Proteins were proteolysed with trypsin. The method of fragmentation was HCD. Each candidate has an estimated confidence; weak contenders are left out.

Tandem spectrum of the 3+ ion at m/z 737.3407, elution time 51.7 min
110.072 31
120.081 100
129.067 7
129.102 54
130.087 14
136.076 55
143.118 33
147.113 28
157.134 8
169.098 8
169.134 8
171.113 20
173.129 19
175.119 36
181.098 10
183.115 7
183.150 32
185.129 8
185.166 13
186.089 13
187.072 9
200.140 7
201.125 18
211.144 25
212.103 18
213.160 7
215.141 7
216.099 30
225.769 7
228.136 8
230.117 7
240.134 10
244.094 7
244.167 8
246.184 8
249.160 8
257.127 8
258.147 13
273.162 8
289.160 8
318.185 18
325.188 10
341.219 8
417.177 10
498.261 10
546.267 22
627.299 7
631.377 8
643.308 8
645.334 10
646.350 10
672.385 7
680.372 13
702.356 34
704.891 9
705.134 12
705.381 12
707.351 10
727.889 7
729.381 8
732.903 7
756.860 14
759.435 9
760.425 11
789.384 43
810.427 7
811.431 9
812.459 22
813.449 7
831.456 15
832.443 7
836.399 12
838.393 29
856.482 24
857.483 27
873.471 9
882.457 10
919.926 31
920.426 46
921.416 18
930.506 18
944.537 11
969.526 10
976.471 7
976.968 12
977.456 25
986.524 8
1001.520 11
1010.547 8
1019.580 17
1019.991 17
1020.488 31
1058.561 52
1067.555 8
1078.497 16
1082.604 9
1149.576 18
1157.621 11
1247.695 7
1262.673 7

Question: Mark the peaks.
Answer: {"175.119": "y1", "289.160": "y2", "546.267": "y4", "645.334": "y5", "702.356": "y6", "789.384": "y7", "920.426": "y8", "977.456": "y9", "1078.497": "y10", "187.072": "b2", "417.177": "b4-H2O", "627.299": "internal PASIEE", "120.081": "immonium F"}

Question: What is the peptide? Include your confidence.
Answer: EGFTPASIEEATGMSGVEQNR 0.99

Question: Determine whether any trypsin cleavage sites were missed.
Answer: No site was missed.